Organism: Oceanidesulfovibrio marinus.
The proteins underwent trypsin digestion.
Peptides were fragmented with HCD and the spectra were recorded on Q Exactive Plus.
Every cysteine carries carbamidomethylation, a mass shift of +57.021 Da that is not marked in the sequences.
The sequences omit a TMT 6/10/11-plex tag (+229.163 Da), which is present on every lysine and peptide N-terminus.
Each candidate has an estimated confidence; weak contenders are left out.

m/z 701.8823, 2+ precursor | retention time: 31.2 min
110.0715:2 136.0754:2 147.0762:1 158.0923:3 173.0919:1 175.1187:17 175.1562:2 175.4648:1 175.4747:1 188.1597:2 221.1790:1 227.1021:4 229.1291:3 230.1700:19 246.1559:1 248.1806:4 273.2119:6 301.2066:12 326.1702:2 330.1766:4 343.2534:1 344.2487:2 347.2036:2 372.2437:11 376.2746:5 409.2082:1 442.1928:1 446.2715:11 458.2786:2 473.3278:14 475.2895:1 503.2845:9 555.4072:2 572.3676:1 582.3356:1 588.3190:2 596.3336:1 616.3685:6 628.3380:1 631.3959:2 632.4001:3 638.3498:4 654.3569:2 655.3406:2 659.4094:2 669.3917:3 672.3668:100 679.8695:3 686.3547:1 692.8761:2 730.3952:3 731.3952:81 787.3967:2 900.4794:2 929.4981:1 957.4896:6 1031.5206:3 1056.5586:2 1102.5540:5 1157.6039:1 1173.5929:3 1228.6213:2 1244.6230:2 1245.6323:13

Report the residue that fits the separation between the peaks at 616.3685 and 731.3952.
The observed gap, 115.0267, agrees with the residue mass of aspartate (D), 115.0269.

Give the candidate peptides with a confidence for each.
AAMLDPEVTAR (prob. 99%)

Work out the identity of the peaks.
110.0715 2 unknown
136.0754 2 unknown
147.0762 1 unknown
158.0923 3 y1-NH3
173.0919 1 TA internal
175.1187 17 y1
175.1562 2 unknown
175.4648 1 unknown
175.4747 1 unknown
188.1597 2 unknown
221.1790 1 unknown
227.1021 4 PE internal
229.1291 3 y2-NH3
230.1700 19 tag ion
246.1559 1 y2
248.1806 4 unknown
273.2119 6 a1
301.2066 12 b1
326.1702 2 LDP internal
330.1766 4 y3-NH3
343.2534 1 unknown
344.2487 2 a2
347.2036 2 y3
372.2437 11 b2
376.2746 5 unknown
409.2082 1 unknown
442.1928 1 unknown
446.2715 11 y4
458.2786 2 unknown
473.3278 14 unknown
475.2895 1 a3
503.2845 9 b3
555.4072 2 unknown
572.3676 1 unknown
582.3356 1 unknown
588.3190 2 unknown
596.3336 1 unknown
616.3685 6 b4
628.3380 1 unknown
631.3959 2 unknown
632.4001 3 unknown
638.3498 4 unknown
654.3569 2 y6-H2O
655.3406 2 y6-NH3
659.4094 2 unknown
669.3917 3 unknown
672.3668 100 y6
679.8695 3 unknown
686.3547 1 unknown
692.8761 2 prec-H2O++
730.3952 3 unknown
731.3952 81 b5
787.3967 2 y7
900.4794 2 y8
929.4981 1 a7
957.4896 6 b7
1031.5206 3 y9
1056.5586 2 b8
1102.5540 5 y10
1157.6039 1 b9
1173.5929 3 unknown
1228.6213 2 unknown
1244.6230 2 unknown
1245.6323 13 unknown

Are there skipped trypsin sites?
No missed sites.

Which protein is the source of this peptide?
DUF1214 domain-containing protein (E8L03_07225, A0ABX6NKZ0), residues 248 to 258 (other genes whose proteins hold it: 1).

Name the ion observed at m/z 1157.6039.
The peak at m/z 1157.6039 is assigned to b9, which represents the first 9 residues (AAMLDPEVT), charge 1+.